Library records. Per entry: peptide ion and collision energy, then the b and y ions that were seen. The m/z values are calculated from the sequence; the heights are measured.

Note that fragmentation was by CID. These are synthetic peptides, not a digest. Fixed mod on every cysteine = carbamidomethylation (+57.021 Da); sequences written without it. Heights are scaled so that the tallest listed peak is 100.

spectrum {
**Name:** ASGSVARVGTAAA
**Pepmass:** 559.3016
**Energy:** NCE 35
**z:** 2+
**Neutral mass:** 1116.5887
       m/z (Th)    Relative (%)             Ion
===============================================
        514.778             100           b12^2
        479.259              33           b11^2
        716.405              33              y8
        728.405              20              b8
        785.426              16              b9
        489.267              14              y6
        629.337              14              b7
        957.511              14             b11
        645.368              12              y7
        480.267              11           y11^2
        886.474              11             b10
        390.198               8              y5
        402.198               7              b5
        523.783               7           y12^2
        815.473               7              y9
        333.177               6              y4
        473.235               6              b6
        443.741               4           b10^2
        232.129               3              y3
        303.130               3              b4
        451.756               3           y10^2
        902.505               3             y10
        161.092               2              y2
        408.240               2            y9^2
        959.527               2             y11
}

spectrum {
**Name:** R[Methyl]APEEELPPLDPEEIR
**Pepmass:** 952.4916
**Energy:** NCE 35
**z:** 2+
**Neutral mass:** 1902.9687
       m/z (Th)    Relative (%)             Ion
===============================================
       1261.642             100             b11
        643.341              81              y5
        726.342               4              b6
        839.426               4              b7
       1065.557               4              y9
        288.203               3              y2
        417.246               3              y3
       1178.642               3             y10
       1616.780               3             b14
        597.299               2              b5
       1307.684               2             y11
       1436.727               2             y12
       1487.738               2             b13
        468.257               1              b4
       1146.615               1             b10
}

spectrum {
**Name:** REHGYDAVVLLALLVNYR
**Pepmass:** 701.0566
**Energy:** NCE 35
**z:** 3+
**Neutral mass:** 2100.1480
       m/z (Th)    Relative (%)             Ion
===============================================
        775.938             100           b14^2
        662.854              65           b12^2
        719.396              63           b13^2
        825.472              60           b15^2
        551.294              58              y4
        777.462              31              y6
        452.225              28              y3
        664.378              25              y5
        882.494              23           b16^2
        570.793              21           b10^2
        627.336              17           b11^2
        964.025              12           b17^2
        848.499              10              y7
        338.182               7              y2
        514.251               6            b9^2
        636.906               3           y11^2
        961.583               3              y8
        464.717               2            b8^2
        587.371               2           y10^2
        672.424               2           y12^2
        811.469               2           y14^2
        829.359               2              b7
        928.427               2              b8
        729.938               1           y13^2
       1027.496               1              b9
       1074.667               1              y9
}

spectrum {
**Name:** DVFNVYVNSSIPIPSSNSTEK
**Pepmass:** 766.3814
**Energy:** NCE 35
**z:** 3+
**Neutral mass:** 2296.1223
       m/z (Th)    Relative (%)             Ion
===============================================
       1059.532             100             y10
        861.931              83           y16^2
       1042.021              83           y19^2
        849.395              76              y8
        530.269              52           y10^2
        575.282              46              b5
        968.487              31           y18^2
       1238.605              26             b11
        425.201              25            y8^2
        738.346              21              b6
        730.865              16           y14^2
        911.465              16           y17^2
       1448.742              16             b13
        752.342              14              y7
        476.214              13              b4
        962.479              13              y9
        837.414              11              b7
       1125.521              10             b10
        780.399               9           y15^2
        951.457               8              b8
        362.171               7              b3
        665.310               6              y6
        586.812               5           y11^2
        630.328               4           y12^2
       1038.489               4              b9
        578.278               3              y5
       1091.555               3           y20^2
        377.203               2              y3
        464.235               2              y4
        673.844               2           y13^2
       1172.616               1             y11
}

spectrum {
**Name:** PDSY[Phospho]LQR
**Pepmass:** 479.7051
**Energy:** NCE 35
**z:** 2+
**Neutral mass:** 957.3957
       m/z (Th)    Relative (%)             Ion
===============================================
        746.323             100              y5
        861.350              58              y6
        213.087              41              b2
        416.262              17              y3
        659.291              14              y4
        303.178              12              y2
        431.179              12            y6^2
        175.119              10              y1
        656.233               7              b5
        784.291               7              b6
        300.119               5              b3
        543.149               4              b4
        373.665               3            y5^2
}

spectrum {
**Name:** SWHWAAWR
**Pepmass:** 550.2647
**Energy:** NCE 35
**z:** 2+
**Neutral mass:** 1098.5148
       m/z (Th)    Relative (%)             Ion
===============================================
        413.709             100            y6^2
        689.352              50              y5
        503.272              25              y4
        411.178              21              b3
        826.411              19              y6
        432.235               7              y3
        597.257               7              b4
        361.198               5              y2
        668.294               5              b5
        274.119               4              b2
        739.331               4              b6
        925.410               4              b7
        506.749               3            y7^2
        175.119               2              y1
}

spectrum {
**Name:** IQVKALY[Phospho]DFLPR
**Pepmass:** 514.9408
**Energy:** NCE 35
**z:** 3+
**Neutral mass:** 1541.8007
       m/z (Th)    Relative (%)             Ion
===============================================
        651.336             100           y10^2
        272.172              28              y2
        385.256              26              y3
        242.150              19              b2
        601.802              18            y9^2
        506.249              15            b8^2
        532.324              15              y4
        647.351              15              y5
        579.783               9            b9^2
        653.434               9              b6
        448.736               8            b7^2
        715.366               8           y11^2
        341.218               6              b3
        890.381               6              y6
       1011.491               5              b8
       1074.502               5              y8
        502.236               4            y7^2
        636.325               4           b10^2
        327.221               3            b6^2
        537.755               3            y8^2
        540.350               3              b5
        175.119               2              y1
        266.666               2            y4^2
       1158.559               2              b9
        235.160               1            b4^2
        896.464               1              b7
       1003.465               1              y7
}